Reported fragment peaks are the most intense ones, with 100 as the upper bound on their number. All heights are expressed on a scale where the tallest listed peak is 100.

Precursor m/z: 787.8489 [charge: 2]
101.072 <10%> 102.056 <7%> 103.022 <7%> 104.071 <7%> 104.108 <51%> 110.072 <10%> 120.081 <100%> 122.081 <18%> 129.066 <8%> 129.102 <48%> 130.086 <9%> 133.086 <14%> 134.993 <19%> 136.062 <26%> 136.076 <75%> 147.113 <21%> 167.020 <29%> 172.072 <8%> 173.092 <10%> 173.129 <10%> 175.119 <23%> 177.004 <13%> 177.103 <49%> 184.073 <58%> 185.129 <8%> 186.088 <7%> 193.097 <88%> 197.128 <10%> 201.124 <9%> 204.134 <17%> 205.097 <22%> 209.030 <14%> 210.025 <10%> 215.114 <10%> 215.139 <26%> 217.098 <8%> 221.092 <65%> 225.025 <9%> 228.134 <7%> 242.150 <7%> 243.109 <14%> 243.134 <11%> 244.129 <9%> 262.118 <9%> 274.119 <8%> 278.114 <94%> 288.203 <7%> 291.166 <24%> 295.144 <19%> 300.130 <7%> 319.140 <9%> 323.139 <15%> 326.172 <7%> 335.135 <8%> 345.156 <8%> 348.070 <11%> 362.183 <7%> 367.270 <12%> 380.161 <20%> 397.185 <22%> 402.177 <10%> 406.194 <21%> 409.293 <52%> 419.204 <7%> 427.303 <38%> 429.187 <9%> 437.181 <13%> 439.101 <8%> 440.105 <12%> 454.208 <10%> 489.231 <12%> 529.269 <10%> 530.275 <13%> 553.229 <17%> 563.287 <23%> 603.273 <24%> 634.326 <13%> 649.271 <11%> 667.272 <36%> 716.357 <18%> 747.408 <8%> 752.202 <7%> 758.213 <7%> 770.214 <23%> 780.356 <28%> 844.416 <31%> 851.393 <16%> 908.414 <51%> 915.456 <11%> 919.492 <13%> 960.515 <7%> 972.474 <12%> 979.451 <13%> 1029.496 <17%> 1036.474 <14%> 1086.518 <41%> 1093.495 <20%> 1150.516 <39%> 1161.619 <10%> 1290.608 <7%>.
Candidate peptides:
#1 GYGFGGGAGALNM[Oxidation]DSGK (0.99)
Share of listed intensity explained: 47%
Cleavages seen: 13 of 16
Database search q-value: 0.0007
From protein: Uncharacterized protein (BOX15_Mlig014215g1, A0A267EQK6)
Taxon: Macrostomum lignano
Observed mass: 1573.683 Da
Identified fragments:
120.08: F immonium
129.10: y1-18
130.09: y1-17
136.08: Y immonium
147.11: y1
172.07: GGG internal
186.09: GGA internal
193.10: a2
204.13: y2
221.09: b2
242.15: GAL internal
243.11: GGGA internal
262.12: GFG internal
278.11: b3
291.17: y3
319.14: GFGG internal
406.19: y4
489.23: y5-64
553.23: y5
603.27: y6-64
649.27: b8-18
716.36: y7-64
780.36: y7
844.42: y9-64
851.39: y8
915.46: y10-64
972.47: y11-64
979.45: y10
1029.50: y12-64
1036.47: y11
1086.52: y13-64
1093.50: y12
1150.52: y13
1290.61: y15-64

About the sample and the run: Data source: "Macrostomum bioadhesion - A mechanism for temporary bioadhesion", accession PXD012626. In terms of species, the sample is from Macrostomum lignano. The study identifies the proteins behind temporary adhesion in the flatworm Macrostomum lignano. Adhesive footprints from intact and tail-amputated worms, deglycosylated tail tissue, and lectin PNA pull-downs with blocked-lectin controls were analysed by LC-MS/MS after digestion with different proteases. The sample: strain: DV1. Proteins were cut into peptides with trypsin. The spectra come from Q Exactive, and fragmentation was by HCD.